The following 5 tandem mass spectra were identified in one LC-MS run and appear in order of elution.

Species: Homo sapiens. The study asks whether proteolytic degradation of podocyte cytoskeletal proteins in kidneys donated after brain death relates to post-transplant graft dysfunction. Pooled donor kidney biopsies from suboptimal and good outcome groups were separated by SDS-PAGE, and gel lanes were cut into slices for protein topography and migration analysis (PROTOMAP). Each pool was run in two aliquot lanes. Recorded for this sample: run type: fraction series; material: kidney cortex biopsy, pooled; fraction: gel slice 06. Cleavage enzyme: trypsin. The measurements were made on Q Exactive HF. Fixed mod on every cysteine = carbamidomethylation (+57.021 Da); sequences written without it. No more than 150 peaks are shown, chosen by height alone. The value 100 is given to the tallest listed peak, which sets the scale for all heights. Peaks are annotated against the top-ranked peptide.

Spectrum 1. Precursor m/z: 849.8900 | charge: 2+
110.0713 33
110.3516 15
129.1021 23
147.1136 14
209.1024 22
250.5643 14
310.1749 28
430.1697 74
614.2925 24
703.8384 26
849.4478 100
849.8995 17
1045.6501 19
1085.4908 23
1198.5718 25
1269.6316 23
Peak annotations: y(1) at 147.11, y(2) at 310.17, y(9) at 1085.49, y(10) at 1198.57, y(12)^2 at 703.84, b(3) at 430.17, b(5) at 614.29, y(1)-H2O at 129.10, internal HA at 209.10, immonium H at 110.07
Likeliest peptide: YEHALSQCSVDVYK
Probability: 90%

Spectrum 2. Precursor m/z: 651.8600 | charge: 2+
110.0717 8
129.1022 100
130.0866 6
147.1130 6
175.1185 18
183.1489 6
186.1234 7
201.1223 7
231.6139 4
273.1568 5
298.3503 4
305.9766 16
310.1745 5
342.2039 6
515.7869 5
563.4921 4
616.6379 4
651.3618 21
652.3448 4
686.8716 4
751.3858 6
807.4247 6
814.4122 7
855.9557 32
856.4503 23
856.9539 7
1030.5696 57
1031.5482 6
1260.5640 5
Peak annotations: y(1) at 147.11, y(9) at 1030.57, y(9)^2 at 515.79, b(2) at 186.12, b(3) at 273.16, y(1)-H2O at 129.10, y(1)-NH3 at 130.09, immonium H at 110.07
Likeliest peptide: KGSFQIVSATHK
Probability: 90%

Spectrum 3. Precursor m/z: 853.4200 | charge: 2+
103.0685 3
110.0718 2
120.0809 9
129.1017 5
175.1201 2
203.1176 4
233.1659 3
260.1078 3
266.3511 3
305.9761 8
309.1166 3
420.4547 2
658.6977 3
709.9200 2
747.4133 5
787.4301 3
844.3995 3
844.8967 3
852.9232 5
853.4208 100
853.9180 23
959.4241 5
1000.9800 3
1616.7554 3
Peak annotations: y(1) at 175.12, y(7) at 747.41, b(2) at 260.11, b(7) at 844.40, b(8) at 959.42, parent^2 at 853.42, parent^2+i at 853.92
Likeliest peptide: CVLERGEDMLITGGR
Probability: 90%

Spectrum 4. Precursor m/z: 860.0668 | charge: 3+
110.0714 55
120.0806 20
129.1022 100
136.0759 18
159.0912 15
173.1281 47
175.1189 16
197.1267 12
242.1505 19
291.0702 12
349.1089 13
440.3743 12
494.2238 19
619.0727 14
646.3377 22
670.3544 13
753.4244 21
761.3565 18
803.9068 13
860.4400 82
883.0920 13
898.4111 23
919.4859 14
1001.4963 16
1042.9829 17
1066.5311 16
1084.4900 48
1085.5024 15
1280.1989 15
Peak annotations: y(1) at 175.12, y(6) at 761.36, y(7) at 898.41, y(8) at 1084.49, y(17)^2 at 1042.98, b(4) at 494.22, internal PV at 197.13, immonium H at 110.07, immonium Y at 136.08, immonium W at 159.09, y(8)+i at 1085.50
Likeliest peptide: KYSDPGPVYDCLVWHDGEVWR
Probability: 90%

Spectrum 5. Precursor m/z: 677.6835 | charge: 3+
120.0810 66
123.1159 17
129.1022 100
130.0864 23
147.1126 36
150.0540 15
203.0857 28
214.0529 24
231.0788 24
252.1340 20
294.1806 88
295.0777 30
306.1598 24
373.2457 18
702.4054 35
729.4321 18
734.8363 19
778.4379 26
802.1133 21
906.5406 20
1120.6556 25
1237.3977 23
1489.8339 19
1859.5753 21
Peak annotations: y(1) at 147.11, y(2) at 294.18, y(6) at 778.44, y(7) at 906.54, y(9) at 1120.66, y(12)^2 at 702.41, b(2) at 295.08, y(1)-H2O at 129.10, y(1)-NH3 at 130.09, b(2)-CH4SO at 231.08, immonium F at 120.08
Likeliest peptide: M[+15.9949]M[+15.9949]WFSPVTLKELLEFK
Probability: 90%